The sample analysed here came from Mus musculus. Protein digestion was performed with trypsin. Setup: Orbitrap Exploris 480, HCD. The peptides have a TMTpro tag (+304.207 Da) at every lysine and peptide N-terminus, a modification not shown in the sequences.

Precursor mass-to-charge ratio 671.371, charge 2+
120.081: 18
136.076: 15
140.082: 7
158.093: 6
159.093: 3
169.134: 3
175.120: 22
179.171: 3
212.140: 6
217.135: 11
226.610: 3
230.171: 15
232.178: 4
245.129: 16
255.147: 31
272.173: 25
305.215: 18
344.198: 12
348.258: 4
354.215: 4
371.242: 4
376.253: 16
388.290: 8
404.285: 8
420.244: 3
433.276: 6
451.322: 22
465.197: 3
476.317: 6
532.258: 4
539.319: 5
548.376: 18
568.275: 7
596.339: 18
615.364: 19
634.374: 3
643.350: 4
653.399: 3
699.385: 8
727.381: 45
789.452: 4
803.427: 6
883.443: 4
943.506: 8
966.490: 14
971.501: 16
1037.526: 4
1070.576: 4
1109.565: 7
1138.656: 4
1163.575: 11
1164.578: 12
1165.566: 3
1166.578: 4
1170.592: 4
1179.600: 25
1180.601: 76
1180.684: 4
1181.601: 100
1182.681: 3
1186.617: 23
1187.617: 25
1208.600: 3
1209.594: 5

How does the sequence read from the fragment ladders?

A precursor at m/z 671.371 with charge 2+ means a neutral mass of 1340.727 Da.

The y series is read from the C-terminus and starts from water plus a proton (19.018):
y1 175.120: +156.102 = R
y2 272.173: +97.053 = P
y3 371.242: +99.069 = V
y5 615.364: +244.122 = tentatively F + P, or L/I + M, order unknown
y7 803.427: +188.063 = tentatively G + M, or S + T, order unknown
y8 966.490: +163.063 = Y
Subtract the last y ion from the whole peptide (MH+): 375.24 = A with the terminal +304.21

b series from the N-terminal end, starting value H+ (1.007):
b1 376.253: +375.246 = A with the terminal +304.21
b2 539.319: +163.066 = Y
b3 596.339: +57.020 = G
b4 727.381: +131.042 = M
b6 971.501: +244.120 = tentatively F + P, or L/I + M, order unknown
b7 1070.576: +99.075 = V
What is left from the last b ion to MH+ less water: 253.15 = tentatively P + R, order unknown

These steps get as far as AYGM[244.120 Da]VPR, leaving the gaps open.

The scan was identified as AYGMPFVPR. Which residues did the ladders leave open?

Gap 244.120 -> PF (244.121)
The whole peptide comes to 1340.724 Da, against 1340.727 measured.

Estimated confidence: secure, 99%
Fragment ions: 120.081 -> immonium F, 136.076 -> immonium Y, 158.093 -> y1-NH3, 175.120 -> y1, 255.147 -> y2-NH3, 272.173 -> y2, 305.215 -> tag ion, 344.198 -> int. PFV, 348.258 -> a1, 354.215 -> y3-NH3, 371.242 -> y3, 376.253 -> b1, 539.319 -> b2, 596.339 -> b3, 615.364 -> y5, 699.385 -> a4, 727.381 -> b4, 803.427 -> y7, 943.506 -> a6, 966.490 -> y8, 971.501 -> b6, 1070.576 -> b7